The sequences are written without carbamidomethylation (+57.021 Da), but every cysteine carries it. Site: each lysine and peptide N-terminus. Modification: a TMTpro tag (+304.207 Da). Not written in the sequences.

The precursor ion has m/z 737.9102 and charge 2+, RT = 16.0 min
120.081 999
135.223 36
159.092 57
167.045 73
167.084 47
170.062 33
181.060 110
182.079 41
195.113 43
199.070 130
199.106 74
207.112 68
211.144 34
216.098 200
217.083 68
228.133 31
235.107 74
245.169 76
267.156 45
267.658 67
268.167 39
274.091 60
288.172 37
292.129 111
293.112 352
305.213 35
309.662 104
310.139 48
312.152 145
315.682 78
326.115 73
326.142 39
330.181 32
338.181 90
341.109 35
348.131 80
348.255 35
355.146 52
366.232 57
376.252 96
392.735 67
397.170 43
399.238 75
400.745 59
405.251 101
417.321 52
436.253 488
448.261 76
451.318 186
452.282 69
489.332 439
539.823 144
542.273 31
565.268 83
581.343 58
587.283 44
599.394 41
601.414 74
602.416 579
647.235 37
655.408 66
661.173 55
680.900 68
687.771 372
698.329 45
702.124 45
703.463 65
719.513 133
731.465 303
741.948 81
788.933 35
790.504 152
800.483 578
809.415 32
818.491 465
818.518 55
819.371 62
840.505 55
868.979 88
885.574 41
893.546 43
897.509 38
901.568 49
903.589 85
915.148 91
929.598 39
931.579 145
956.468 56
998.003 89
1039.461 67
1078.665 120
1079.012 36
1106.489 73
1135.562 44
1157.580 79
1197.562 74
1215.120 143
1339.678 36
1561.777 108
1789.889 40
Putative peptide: AILESLFSQY 99%
Mods: only the fixed ones
Formula: C63[13C]7H108N12[15N]2O20
Calculated monoisotopic mass: 1473.8040 Da
Matched intensity: 41%
Bond coverage: 9 of 9
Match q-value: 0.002
Protein: Zinc finger ZZ-type and EF-hand domain-containing protein 1 (ZZEF1, O43149)
Observed mass: 1473.806 Da
Specificity: one end was not made by the enzyme
Order not shown by the fragments: none
Matched peaks: 120.081 F immonium, 182.079 y_1, 292.129 y_2-H2O, 293.112 y_2-NH3, 305.213 whole tag, 310.139 y_2, 348.255 a_1, 376.252 b_1, 397.170 y_3, 489.332 b_2, 602.416 b_3, 703.463 a_4, 731.465 b_4, 800.483 b_5-H2O, 818.491 b_5, 931.579 b_6, 1078.665 b_7

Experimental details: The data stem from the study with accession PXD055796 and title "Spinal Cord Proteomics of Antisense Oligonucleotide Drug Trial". The sample was sourced from Homo sapiens. Sample conditions: run type: fraction series; material: spinal cord tissue; extract: high-pH reversed-phase peptide fraction; fraction: 23. Digestion was done with trypsin. Tandem mass spectra were obtained on Orbitrap Astral by means of HCD fragmentation.